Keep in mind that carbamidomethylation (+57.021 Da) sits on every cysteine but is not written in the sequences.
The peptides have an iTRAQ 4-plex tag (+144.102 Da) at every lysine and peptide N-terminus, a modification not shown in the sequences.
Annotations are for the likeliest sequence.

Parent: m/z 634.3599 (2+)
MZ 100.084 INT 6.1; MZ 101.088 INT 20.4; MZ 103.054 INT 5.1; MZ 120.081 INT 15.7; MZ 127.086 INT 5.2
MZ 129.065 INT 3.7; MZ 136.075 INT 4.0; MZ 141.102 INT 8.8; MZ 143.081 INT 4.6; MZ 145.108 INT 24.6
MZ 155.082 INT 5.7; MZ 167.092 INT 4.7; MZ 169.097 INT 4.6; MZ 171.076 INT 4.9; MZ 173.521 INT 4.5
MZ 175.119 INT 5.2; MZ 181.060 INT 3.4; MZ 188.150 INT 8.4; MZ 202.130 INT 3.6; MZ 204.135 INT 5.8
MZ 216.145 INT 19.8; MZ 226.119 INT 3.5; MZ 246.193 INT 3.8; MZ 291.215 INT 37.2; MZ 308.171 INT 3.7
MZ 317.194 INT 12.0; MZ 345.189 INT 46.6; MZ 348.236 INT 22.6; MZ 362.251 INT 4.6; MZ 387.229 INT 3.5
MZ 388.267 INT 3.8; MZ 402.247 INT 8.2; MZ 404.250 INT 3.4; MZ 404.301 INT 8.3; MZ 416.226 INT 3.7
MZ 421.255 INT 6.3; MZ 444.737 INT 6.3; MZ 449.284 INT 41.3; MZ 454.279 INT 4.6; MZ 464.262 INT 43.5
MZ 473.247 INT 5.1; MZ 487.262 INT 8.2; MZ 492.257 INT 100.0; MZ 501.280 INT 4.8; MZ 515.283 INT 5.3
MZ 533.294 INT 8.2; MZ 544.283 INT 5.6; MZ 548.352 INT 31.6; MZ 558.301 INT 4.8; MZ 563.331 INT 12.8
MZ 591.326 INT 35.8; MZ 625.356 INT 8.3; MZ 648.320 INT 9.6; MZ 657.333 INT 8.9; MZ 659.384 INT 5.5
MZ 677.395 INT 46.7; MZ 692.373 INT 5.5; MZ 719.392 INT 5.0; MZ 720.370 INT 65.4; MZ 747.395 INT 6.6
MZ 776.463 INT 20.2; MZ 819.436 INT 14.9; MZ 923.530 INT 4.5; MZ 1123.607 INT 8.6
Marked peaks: y1 +K = 291.22, y2 +A = 362.25, y3 +S = 449.28, y5 +LD = 677.40, y6 +V = 776.46, y7 +F = 923.53, b1 +A = 216.15, b2 +E = 345.19, b3 +F = 492.26, b4 +V = 591.33, b6 +LD = 819.44, y5-H2O = 659.38, a1 = 188.15, a2 = 317.19, a3 = 464.26, a4 = 563.33, prec-H2O 2+ = 625.36, imm. F = 120.08, whole tag = 145.11
Peptide call: AEFVLDSAK
Estimated confidence: 0.40
Close rivals: AFEVLDSAK, probability 0.30
The peaks leave doubt about the order of one residue pair.
Precursor neutral mass: 1266.705 Da

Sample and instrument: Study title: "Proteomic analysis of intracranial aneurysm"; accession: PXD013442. The sample derives from Homo sapiens. Recorded for this sample: material: brain vessel tissue; groups in itraq mix: control and three intracranial aneurysm subgroups (pooled). Protein cleavage by trypsin. Acquired on LTQ Orbitrap with HCD.